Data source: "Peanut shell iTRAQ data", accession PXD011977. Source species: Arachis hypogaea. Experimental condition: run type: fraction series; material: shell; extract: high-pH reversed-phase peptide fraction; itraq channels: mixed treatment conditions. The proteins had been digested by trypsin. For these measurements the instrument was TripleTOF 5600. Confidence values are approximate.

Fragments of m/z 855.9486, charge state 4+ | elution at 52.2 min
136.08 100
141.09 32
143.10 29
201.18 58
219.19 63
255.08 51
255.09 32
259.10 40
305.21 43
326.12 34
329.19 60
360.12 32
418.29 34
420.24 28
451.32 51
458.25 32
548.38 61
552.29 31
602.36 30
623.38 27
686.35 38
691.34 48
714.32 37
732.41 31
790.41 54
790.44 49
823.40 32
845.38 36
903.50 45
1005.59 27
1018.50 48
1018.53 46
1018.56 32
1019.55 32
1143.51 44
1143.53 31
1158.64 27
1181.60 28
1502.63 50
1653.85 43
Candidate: (+304.21)-QEEVIDYGEAVVMPGLIDVHVHLDEPGR (confidence 0.90)
Mods: an iTRAQ 8-plex tag on the N-terminus | Chemical formula: C144[13C]7H238N39[15N]O48S | Theoretical neutral mass: 3419.7338 Da | Precursor error: +9.2 ppm | Matched intensity: 29% | Backbone bonds with an ion: 8 of 27 | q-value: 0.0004 | Protein: allantoinase (Ahy_B10g101038, A0A444WYF6) | Organism: Arachis hypogaea | Measured neutral mass: 3419.765 Da | Order taken from the database: Q1-V4, G8-M13, P14-V21, L23-E25, P26-R28
Interpreted peaks: [(136.08, "imm. Y"), (305.21, "whole tag"), (329.19, "y3"), (686.35, "y6"), (790.44, "b4"), (823.40, "y7"), (903.50, "b5"), (1018.53, "b6"), (1181.60, "b7"), (1653.85, "y15")]